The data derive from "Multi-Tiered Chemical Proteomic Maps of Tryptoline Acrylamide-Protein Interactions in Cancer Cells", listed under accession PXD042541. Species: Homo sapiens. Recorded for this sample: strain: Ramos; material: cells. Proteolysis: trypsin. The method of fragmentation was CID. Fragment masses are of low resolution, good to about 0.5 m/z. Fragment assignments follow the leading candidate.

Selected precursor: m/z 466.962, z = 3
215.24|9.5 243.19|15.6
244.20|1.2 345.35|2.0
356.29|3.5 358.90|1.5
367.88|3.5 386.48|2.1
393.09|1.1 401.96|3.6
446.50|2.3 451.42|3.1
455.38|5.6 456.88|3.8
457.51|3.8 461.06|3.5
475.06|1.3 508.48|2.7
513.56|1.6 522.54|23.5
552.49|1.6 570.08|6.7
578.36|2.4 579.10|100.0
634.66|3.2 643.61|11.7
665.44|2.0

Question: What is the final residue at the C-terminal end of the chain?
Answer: Lysine, K.

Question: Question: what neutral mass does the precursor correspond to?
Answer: It is 1397.864 Da, since (m/z − 1.00728) × 3 gives that value.

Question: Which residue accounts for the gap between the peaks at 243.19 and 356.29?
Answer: Gap: 113.10 | Match: leucine or isoleucine (L/I) | Residue mass: 113.08

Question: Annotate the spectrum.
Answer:
| m/z | ion |
|---|---|
| 451.42 | y1 |
| 401.96 | y4++ |
| 522.54 | y6++ |
| 579.10 | y7++ |
| 643.61 | y8++ |
| 243.19 | b2 |
| 356.29 | b3 |
| 215.24 | a2 |

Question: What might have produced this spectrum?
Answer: LEILQIHTK(tmtpro)
Conf.: confident
Runners-up: n/a